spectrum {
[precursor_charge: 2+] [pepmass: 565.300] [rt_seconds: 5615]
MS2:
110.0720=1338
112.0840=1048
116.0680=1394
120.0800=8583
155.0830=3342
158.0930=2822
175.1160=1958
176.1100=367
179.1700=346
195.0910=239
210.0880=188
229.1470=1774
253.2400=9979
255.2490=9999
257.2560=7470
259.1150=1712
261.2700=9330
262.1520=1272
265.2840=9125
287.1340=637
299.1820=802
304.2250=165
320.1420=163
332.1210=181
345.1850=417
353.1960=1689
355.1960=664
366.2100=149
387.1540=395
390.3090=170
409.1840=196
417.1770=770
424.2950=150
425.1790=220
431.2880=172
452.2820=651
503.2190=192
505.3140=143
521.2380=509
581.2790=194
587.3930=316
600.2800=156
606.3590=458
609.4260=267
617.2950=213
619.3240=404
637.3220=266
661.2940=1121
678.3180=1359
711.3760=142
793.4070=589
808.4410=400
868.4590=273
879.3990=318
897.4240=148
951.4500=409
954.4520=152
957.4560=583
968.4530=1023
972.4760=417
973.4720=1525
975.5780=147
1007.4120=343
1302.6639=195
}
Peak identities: 175.1160 (y1), 262.1520 (y2), 581.2790 (y5), 678.3180 (y6), 452.2820 (b1), 606.3590 (b3), 868.4590 (b5), 158.0930 (y1-NH3), 661.2940 (y6-NH3), 424.2950 (a1), 417.1770 (internal-PGFD), 120.0800 (immonium F)
What it could be:
#1 [+304.2071]-FPGFDSR (confidence 65%)
#2 none of these (confidence 35%)
Measured neutral mass: 1128.585 Da

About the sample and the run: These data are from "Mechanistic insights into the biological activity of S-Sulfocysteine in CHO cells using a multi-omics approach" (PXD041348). Origin (species): Cricetulus griseus. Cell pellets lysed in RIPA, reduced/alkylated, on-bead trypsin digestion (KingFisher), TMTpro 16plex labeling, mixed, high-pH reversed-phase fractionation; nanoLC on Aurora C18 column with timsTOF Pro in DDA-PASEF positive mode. Conditions of this sample: run type: fraction series; strain: CHO-K1 GS; material: cells; extract: tryptic peptides, high pH reversed-phase fraction; fraction: fraction 3. Proteins were proteolysed with trypsin. These spectra were measured on timsTOF Pro.